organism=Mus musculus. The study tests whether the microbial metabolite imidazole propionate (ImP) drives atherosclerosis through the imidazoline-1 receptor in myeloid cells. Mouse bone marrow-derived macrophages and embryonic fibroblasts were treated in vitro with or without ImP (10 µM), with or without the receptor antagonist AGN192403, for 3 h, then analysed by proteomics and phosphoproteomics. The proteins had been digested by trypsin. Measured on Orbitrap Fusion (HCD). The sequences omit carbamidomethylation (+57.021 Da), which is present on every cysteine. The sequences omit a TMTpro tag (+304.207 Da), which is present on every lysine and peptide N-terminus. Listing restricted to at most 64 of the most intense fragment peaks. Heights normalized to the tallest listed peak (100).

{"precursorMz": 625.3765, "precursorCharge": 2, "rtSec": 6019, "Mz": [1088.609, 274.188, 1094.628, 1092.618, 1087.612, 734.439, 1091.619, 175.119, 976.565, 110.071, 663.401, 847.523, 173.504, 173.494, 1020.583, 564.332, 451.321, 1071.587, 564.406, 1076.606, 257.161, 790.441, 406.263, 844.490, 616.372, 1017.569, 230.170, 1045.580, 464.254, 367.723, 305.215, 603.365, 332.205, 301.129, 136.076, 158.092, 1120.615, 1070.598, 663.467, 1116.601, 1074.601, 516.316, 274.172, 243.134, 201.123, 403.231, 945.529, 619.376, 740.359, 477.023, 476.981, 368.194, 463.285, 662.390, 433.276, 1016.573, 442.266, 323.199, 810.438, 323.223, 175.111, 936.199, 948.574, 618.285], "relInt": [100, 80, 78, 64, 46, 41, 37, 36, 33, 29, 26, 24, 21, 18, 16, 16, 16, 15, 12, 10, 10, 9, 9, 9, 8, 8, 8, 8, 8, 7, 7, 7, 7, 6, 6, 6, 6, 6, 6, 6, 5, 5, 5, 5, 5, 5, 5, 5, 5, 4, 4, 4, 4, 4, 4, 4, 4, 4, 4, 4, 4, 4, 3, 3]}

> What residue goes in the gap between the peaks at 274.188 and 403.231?
Observed difference: 129.043. Matching residue: glutamate (E). Residue mass: 129.043.

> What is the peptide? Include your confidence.
#1 TGTVALEVR (very strong)

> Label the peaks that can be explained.
175.119  y1+ +R
274.188  y2+ +V
403.231  y3+ +E
516.316  y4+ +L
844.490  y8+
406.263  b1+ +T
463.285  b2+ +G
564.332  b3+ +T
663.401  b4+ +V
734.439  b5+ +A
847.523  b6+ +L
976.565  b7+ +E
158.092  y1-NH3+
257.161  y2-NH3+
948.574  a7+
616.372  p-H2O++
305.215  tag ion

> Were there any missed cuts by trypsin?
No, none.

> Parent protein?
Fatty acid synthase (Fasn, P19096), residues 928 to 936.